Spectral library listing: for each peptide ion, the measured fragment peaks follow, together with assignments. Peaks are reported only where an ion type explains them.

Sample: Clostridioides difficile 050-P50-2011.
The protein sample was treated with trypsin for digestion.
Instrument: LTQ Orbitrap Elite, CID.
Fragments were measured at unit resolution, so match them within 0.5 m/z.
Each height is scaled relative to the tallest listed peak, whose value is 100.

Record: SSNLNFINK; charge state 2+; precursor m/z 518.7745
(175.12 5%) "b2"
(244.12 4%) "y2-NH3"
(261.14 26%) "a3 or y2"
(289.04 10%) "b3"
(374.25 25%) "y3"
(375.21 6%) "y3 M+1"
(402.15 22%) "b4"
(431.87 29%) "y7++"
(475.31 8%) "y8++"
(498.35 4%) "b5-H2O"
(499.29 7%) "b5-NH3"
(509.98 100%) "parent-H2O++"
(618.39 5%) "y5-NH3"
(635.40 59%) "y5"
(636.41 18%) "y5 M+1"
(646.34 11%) "b6-NH3"
(663.37 11%) "b6"
(748.48 31%) "y6"
(749.60 7%) "y6 M+1"
(758.55 5%) "b7-H2O"
(759.43 11%) "b7-NH3"
(760.44 4%) "b7-NH3 M+1"
(776.43 11%) "b7"
(845.50 4%) "y7-NH3"
(862.54 40%) "y7"
(863.59 17%) "y7 M+1"
(873.52 7%) "b8-NH3"
(890.59 8%) "b8"
How sure: almost certain

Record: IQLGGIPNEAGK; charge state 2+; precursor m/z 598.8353
(242.10 31%) "b2"
(355.24 12%) "b3"
(452.33 10%) "b5-NH3"
(542.33 7%) "y11++"
(554.37 7%) "a6"
(582.40 33%) "b6"
(583.49 10%) "b6 M+1"
(615.36 72%) "y6"
(616.36 17%) "y6 M+1"
(728.54 7%) "y7"
(785.42 16%) "y8"
(842.50 61%) "y9"
(843.50 20%) "y9 M+1"
(955.55 100%) "y10"
(956.56 37%) "y10 M+1"
How sure: almost certain

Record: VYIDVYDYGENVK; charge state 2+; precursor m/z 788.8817
(263.15 13%) "b2"
(491.40 18%) "b4"
(546.39 17%) "y5"
(562.41 14%) "a5"
(658.19 29%) "y11++"
(709.48 19%) "y6"
(753.58 22%) "b6"
(824.48 62%) "y7"
(825.45 13%) "y7 M+1"
(868.65 23%) "b7"
(987.58 100%) "y8"
(988.61 54%) "y8 M+1"
(1086.58 25%) "y9"
(1201.58 32%) "y10"
(1202.73 23%) "y10 M+1"
(1217.65 19%) "b10"
(1314.57 31%) "y11"
(1315.52 24%) "y11 M+1"
(1430.69 13%) "b12"
How sure: almost certain